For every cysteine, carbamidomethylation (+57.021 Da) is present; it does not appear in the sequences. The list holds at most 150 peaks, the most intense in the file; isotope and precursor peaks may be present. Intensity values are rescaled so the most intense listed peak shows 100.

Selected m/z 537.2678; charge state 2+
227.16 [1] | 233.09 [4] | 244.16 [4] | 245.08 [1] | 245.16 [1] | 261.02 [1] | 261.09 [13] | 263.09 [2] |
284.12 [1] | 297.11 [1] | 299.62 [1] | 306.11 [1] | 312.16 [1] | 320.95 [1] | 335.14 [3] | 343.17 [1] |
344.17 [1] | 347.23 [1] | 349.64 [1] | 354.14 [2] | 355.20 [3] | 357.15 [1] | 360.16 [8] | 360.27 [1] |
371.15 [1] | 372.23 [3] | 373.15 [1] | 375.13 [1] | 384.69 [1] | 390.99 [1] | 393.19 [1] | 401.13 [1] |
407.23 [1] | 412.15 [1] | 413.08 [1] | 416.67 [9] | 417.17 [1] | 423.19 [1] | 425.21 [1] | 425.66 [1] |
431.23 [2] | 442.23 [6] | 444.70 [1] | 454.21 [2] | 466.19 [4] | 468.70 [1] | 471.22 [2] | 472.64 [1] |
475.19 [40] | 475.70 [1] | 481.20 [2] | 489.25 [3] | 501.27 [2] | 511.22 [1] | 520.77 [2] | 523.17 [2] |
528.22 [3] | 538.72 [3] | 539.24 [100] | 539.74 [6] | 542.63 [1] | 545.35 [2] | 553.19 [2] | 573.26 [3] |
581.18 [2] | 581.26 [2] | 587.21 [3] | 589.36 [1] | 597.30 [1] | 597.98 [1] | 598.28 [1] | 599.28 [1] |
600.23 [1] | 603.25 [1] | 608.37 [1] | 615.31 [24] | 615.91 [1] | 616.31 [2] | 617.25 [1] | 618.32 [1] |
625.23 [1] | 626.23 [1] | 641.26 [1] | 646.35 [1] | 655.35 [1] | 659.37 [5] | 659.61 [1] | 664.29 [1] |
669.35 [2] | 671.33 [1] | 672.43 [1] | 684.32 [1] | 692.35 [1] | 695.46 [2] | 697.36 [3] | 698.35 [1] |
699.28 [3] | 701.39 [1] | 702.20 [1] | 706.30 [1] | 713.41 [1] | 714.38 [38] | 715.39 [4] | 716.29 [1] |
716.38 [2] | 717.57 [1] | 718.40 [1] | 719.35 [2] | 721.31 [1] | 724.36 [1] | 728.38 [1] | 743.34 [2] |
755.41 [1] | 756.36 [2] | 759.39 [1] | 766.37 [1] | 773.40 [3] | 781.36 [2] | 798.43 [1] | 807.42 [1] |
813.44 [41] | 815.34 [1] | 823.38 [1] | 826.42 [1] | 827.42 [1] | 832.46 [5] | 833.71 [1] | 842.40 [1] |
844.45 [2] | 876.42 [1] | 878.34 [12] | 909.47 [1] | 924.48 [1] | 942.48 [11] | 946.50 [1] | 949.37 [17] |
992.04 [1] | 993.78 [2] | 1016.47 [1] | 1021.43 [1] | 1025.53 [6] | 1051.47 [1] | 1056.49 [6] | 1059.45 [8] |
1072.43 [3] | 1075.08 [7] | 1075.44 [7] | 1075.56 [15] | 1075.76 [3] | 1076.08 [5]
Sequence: MEVVNEQPK
Probability: 99%
PTMs: none; Molecular formula: C45H76N12O16S; Explained intensity: 30%; Source protein: Cell division protein FtsA (ftsA, A0A1M5FU04); Location: 394-402; Organism: Flavobacterium johnsoniae; Order not shown by the fragments: P8-K9
Peak labels: 244.16 is y2; 261.09 is b2; 355.20 is y3-NH3; 360.16 is b3; 372.23 is y3; 407.23 is y7^2+; 442.23 is EVVN internal; 501.27 is y4; 573.26 is b5; 597.30 is y5-H2O; 598.28 is y5-NH3; 599.28 is y5-NH3 iso1; 615.31 is y5; 616.31 is y5 iso1; 697.36 is y6-NH3; 698.35 is y6-NH3 iso1; 714.38 is y6; 715.39 is y6 iso1; 813.44 is y7; 924.48 is y8-H2O; 942.48 is y8

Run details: The analysed material came from Flavobacterium johnsoniae. Protease for the digest: trypsin. Source instrument: timsTOF Pro.